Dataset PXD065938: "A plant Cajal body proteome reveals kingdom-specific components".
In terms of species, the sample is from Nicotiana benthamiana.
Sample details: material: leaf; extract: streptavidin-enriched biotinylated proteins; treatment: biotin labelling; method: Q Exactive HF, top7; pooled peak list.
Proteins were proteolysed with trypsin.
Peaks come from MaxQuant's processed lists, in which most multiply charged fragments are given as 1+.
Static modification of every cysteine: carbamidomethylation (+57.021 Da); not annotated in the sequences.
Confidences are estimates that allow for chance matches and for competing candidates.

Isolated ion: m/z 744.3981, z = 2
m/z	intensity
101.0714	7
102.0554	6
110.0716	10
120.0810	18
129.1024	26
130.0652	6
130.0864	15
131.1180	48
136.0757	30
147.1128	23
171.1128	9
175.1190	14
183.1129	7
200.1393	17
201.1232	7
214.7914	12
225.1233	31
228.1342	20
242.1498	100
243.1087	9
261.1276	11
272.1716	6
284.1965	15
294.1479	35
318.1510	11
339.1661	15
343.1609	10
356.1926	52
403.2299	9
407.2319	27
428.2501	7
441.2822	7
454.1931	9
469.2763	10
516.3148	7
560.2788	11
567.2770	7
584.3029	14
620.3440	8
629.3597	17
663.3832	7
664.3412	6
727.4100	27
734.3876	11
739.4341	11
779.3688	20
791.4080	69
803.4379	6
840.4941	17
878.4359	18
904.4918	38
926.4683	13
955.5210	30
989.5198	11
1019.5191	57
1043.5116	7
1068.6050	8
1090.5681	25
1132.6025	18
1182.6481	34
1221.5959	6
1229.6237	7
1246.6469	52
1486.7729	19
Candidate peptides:
  LQNLDIGNNVIM(+15.99)K (low)
  LQNIDIGNNVIM(+15.99)K (low)
Fragment assignments (best match):
242.1498	b2
791.4080	y7
1019.5191	y9
356.1926	b3
1246.6469	y11
904.4918	y8
294.1479	y2
1182.6481	y11-CH4SO
225.1233	b2-NH3
955.5210	y9-CH4SO
727.4100	y7-CH4SO
407.2319	y3
129.1024	y1-H2O
147.1128	y1
228.1342	internal NL
1132.6025	y10
840.4941	y8-CH4SO
200.1393	internal NL-CO
339.1661	b3-NH3
130.0864	y1-NH3
584.3029	b5
261.1276	internal IM(+15.99)
734.3876	y6
343.1609	internal NLD
469.2763	b4
171.1128	internal IG
243.1087	internal QN
1068.6050	y10-CH4SO
620.3440	y5
441.2822	a4
567.2770	b5-NH3
1229.6237	y11-NH3
101.0714	imm. Q